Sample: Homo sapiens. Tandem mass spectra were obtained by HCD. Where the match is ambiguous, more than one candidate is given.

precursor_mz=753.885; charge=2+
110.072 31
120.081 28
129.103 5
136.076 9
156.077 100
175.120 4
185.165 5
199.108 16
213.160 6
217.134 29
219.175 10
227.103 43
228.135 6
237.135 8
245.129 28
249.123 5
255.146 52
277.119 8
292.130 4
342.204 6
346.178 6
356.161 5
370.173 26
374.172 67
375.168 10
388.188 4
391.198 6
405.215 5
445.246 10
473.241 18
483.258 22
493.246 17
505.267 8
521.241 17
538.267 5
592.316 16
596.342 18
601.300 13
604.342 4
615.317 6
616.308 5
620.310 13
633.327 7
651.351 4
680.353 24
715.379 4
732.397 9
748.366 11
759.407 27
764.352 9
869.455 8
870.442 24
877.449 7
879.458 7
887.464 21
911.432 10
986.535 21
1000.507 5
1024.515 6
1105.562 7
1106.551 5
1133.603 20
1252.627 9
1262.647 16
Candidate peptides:
* FPEFVQYLLDVH | near certain, 99%
Mods: none
Elemental formula: C74H103N15O19
Intensity explained: 86%
Source protein: Carbohydrate sulfotransferase 8 (CHST8, Q9H2A9)
Protein positions: 308-319
Organism: Homo sapiens
Residues whose order the peaks leave open: none
Assigned peaks: 156.08 (y1) | 374.17 (b3) | 255.15 (y2) | 227.10 (int(PE)) | 110.07 (immonium H) | 217.13 (a2) | 120.08 (immonium F) | 245.13 (b2) | 759.41 (y6) | 370.17 (y3) | 680.35 (y11++) | 870.44 (y7-NH3) | 483.26 (y4) | 887.46 (y7) | 986.54 (y8) | 1133.60 (y9) | 473.24 (int(PEFV)) | 596.34 (y5) | 521.24 (b4) | 493.25 (a4) | 1262.65 (y10) | 199.11 (int(PE-CO)) | 592.32 (a5) | 620.31 (b5) | 601.30 (int(PEFVQ)) | 748.37 (b6) | 911.43 (b7) | 1252.63 (b10) | 136.08 (immonium Y) | 277.12 (int(EF)) | 505.27 (int(YLLD)) | 869.46 (y7-H2O) | 237.14 (y2-H2O) | 391.20 (int(VQY)) | 1024.52 (b8) | 228.14 (int(VQ)) | 346.18 (a3) | 342.20 (int(LLD)) | 249.12 (int(EF-CO)) | 405.22 (int(QYL)) | 356.16 (b3-H2O) | 538.27 (int(FVQY)) | 292.13 (int(QY))